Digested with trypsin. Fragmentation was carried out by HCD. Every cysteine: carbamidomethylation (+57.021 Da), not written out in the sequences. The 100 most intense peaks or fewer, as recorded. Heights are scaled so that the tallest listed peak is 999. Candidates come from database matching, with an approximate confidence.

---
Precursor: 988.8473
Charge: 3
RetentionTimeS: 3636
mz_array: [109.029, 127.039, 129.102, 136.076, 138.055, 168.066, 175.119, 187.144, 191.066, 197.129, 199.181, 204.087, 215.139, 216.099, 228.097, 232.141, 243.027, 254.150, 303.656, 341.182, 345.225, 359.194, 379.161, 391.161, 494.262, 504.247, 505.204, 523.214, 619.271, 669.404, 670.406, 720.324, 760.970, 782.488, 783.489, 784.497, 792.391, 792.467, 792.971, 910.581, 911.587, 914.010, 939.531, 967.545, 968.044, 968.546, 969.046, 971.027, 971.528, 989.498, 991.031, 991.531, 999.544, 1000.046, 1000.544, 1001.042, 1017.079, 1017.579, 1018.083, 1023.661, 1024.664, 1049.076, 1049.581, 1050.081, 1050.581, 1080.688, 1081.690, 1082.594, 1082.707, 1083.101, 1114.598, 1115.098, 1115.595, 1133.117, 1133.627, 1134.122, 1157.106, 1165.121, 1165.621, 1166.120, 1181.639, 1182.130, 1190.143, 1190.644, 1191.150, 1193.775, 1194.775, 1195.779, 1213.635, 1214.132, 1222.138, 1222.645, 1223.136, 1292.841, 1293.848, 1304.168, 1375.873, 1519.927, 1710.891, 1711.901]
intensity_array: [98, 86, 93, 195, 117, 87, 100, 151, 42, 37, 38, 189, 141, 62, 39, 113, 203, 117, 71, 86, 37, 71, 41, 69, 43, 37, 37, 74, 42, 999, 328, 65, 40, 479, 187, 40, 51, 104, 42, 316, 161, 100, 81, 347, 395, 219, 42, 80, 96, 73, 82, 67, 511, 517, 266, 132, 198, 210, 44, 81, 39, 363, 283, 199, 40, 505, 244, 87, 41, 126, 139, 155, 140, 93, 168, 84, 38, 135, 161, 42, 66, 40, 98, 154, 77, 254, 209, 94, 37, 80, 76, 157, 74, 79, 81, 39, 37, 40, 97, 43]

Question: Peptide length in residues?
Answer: 28 residues long.

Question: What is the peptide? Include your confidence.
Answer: LTGSYNTMVGNNEGSM(ox)VLGLKLPNLLGR, firm, 99%

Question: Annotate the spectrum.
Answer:
y1 +R: 175.119
y2 +G: 232.141
y3 +L: 345.225
y6 +PNL: 669.404
y7 +L: 782.488
y8 +K: 910.581
y9 +L: 1023.661
y10 +G: 1080.688
y11 +L: 1193.775
y12 +V: 1292.841
y15²⁺ +GSM(ox): 792.467
y17²⁺ +NE: 914.010
y18²⁺ +N: 971.027
y19²⁺ +G: 999.544
y20²⁺ +V: 1049.076
y21²⁺ +M: 1114.598
y22²⁺ +T: 1165.121
y23²⁺ +N: 1222.138
b2 +LT: 215.139
b4 +GS: 359.194
y13-CH4SO: 1375.873
y15-CH4SO: 1519.927
y19-CH4SO²⁺: 967.545
y19-NH3²⁺: 991.031
y20-CH4SO²⁺: 1017.079
y21-CH4SO²⁺: 1082.594
y22-CH4SO²⁺: 1133.117
y23-CH4SO²⁺: 1190.143
y23-NH3²⁺: 1213.635
b2-H2O: 197.129
b3-H2O: 254.150
b4-H2O: 341.182
b5-H2O: 504.247
b6-NH3: 619.271
b7-NH3: 720.324
a2: 187.144
internal NT: 216.099
internal YNT: 379.161
imm(Y): 136.076
y6 iso1: 670.406
y7 iso1: 783.489
y7 iso2: 784.497
y15²⁺ iso1: 792.971
y8 iso1: 911.587
y19-CH4SO²⁺ iso1: 968.044
y19-CH4SO²⁺ iso2: 968.546
y19-CH4SO²⁺ iso3: 969.046
y18²⁺ iso1: 971.528
y19-NH3²⁺ iso1: 991.531
y19²⁺ iso1: 1000.046
y19²⁺ iso2: 1000.544
y19²⁺ iso3: 1001.042
y20-CH4SO²⁺ iso1: 1017.579
y20-CH4SO²⁺ iso2: 1018.083
y9 iso1: 1024.664
y20²⁺ iso1: 1049.581
y20²⁺ iso2: 1050.081
y20²⁺ iso3: 1050.581
y10 iso1: 1081.690
y21-CH4SO²⁺ iso1: 1083.101
y21²⁺ iso1: 1115.098
y21²⁺ iso2: 1115.595
y22-CH4SO²⁺ iso1: 1133.627
y22-CH4SO²⁺ iso2: 1134.122
y22²⁺ iso1: 1165.621
y22²⁺ iso2: 1166.120
y23-CH4SO²⁺ iso1: 1190.644
y23-CH4SO²⁺ iso2: 1191.150
y11 iso1: 1194.775
y11 iso2: 1195.779
y23-NH3²⁺ iso1: 1214.132
y23²⁺ iso1: 1222.645
y23²⁺ iso2: 1223.136
y12 iso1: 1293.848

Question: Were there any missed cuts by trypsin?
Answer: 1, on the C-terminal side of K21.

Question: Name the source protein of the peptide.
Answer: Sorting and assembly machinery component 50 homolog (SAMM50, Q9Y512, Homo sapiens), residues 128 to 155.